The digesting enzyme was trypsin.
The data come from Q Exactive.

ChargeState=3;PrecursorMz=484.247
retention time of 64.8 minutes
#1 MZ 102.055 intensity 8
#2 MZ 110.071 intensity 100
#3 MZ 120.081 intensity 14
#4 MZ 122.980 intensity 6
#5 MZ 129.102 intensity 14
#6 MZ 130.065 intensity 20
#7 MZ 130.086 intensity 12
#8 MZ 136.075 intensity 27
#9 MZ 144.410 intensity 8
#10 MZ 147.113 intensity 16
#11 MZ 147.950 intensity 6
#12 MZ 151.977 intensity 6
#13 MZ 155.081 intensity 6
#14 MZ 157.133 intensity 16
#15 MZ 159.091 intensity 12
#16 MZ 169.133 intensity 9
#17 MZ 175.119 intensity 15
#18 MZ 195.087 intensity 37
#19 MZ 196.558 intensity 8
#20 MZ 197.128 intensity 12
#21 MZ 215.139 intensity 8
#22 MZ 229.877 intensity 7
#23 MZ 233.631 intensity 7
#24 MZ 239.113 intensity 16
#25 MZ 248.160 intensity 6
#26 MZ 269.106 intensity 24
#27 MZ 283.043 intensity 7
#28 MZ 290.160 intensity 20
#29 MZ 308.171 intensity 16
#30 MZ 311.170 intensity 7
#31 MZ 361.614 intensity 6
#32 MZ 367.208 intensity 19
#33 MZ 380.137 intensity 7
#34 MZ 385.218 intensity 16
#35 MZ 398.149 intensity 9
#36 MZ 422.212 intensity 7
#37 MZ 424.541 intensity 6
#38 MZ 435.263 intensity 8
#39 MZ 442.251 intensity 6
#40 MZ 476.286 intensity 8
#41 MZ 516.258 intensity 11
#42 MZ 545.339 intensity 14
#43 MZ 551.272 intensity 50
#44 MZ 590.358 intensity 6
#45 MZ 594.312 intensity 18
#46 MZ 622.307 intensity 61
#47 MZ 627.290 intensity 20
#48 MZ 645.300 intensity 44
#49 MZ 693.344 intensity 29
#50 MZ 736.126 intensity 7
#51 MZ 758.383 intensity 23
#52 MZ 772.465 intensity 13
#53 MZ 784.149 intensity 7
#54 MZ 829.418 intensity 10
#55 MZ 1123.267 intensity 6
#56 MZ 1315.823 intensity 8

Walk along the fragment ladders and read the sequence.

The precursor m/z of 484.247 at charge 3+ translates to a neutral mass of 1449.719 Da.

Take water plus a proton (19.018) as the start and read the y series from the C-terminus:
y1 147.113: +128.095 = K
y2 248.160: +101.047 = T
y3 385.218: +137.058 = H
y4 516.258: +131.040 = M
y5 645.300: +129.042 = E
y6 758.383: +113.083 = L/I
y7 829.418: +71.035 = A
From the final y ion to the whole peptide (MH+): 621.31 = residues not identified by this step

b series | from N-terminus | start H+ (1.007):
b2 195.087: +194.080 = a gap consistent with G + H
b3 308.171: +113.084 = L/I
b5 551.272: +243.101 = a gap consistent with D + Q, or E + N, or G + W
b6 622.307: +71.035 = A
b7 693.344: +71.037 = A

That gives [gap 194.080]L[gap 243.101]AALEMHTK; these steps do not settle the rest. Any L could be I.

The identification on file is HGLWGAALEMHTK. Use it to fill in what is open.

194.080 Da is HG, whose residues add up to 194.080.
243.101 Da is WG, whose residues add up to 243.101.
Total: 1449.719 Da calculated, 1449.719 Da from the precursor.

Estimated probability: 99%
Interpreted peaks:
110.071: Imm-H
622.307: b6
551.272: b5
645.300: y5
195.087: b2
693.344: b7
269.106: int. MH
758.383: y6
627.290: y5-H2O
290.160: b3-H2O
367.208: y3-H2O
594.312: a6
239.113: int. HT
385.218: y3
308.171: b3
147.113: y1
129.102: y1-H2O
130.086: y1-NH3
159.091: Imm-W
516.258: y4
829.418: y7
398.149: int. EMH
102.055: Imm-E
380.137: int. EMH-H2O
248.160: y2